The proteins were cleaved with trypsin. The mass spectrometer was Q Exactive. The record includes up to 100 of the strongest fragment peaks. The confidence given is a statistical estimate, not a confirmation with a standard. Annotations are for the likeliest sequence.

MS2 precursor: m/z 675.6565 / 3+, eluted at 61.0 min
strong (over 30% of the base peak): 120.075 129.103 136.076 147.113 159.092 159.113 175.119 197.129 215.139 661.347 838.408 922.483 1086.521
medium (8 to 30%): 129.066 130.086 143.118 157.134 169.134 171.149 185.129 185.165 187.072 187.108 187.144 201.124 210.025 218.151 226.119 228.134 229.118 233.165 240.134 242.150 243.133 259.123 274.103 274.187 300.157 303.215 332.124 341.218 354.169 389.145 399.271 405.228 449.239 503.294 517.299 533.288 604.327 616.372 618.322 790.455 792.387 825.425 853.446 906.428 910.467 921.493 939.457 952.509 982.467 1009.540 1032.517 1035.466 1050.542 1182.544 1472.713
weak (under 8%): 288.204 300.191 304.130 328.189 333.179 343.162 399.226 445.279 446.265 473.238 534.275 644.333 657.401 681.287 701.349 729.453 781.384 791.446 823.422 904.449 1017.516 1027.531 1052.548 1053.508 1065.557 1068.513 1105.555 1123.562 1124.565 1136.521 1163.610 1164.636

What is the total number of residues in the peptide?
Length: 17 residues.

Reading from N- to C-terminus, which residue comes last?
R (arginine).

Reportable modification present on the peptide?
The answer is no.

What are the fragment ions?
- 175.119: y1
- 215.139: a2
- 243.133: b2
- 274.187: y2
- 354.169: b3-H2O
- 405.228: y3
- 533.288: y4
- 604.327: y5
- 661.347: y6
- 792.387: y7
- 906.428: y8
- 939.457: y16-H2O^2
- 1035.466: y9
- 1182.544: y10

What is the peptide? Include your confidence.
* EIELDDKFENMGAQMVR - 99%

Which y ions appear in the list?
y1, y2, y3, y4, y5, y6, y7, y8, y9 and y10.

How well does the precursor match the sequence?
Calc. m/z 675.6520, error +6.6 ppm.

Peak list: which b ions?
b2.